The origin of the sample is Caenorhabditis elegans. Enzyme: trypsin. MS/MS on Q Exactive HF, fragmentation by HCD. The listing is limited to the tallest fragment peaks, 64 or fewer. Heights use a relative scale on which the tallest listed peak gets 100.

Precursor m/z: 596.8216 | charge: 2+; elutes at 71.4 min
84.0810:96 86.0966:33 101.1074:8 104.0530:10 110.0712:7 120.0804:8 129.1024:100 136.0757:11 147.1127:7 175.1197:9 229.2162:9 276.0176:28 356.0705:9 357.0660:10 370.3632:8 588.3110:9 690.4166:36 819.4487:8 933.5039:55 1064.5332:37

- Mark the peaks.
  y1+ +R: 175.1197
y6+: 690.4166
y8+ +NE: 933.5039
a1+: 101.1074
precursor-NH3++: 588.3110
immonium K-NH3: 84.0810
immonium L/I: 86.0966
immonium M: 104.0530

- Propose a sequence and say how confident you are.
  KMNESITTLR
Assignment confidence: very strong, 99%
Other candidates: -

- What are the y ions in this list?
  y1, y6 and y8.

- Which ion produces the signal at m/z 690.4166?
  The peak at m/z 690.4166 is the ion y6+, which here means the last 6 residues (SITTLR), charge 1+.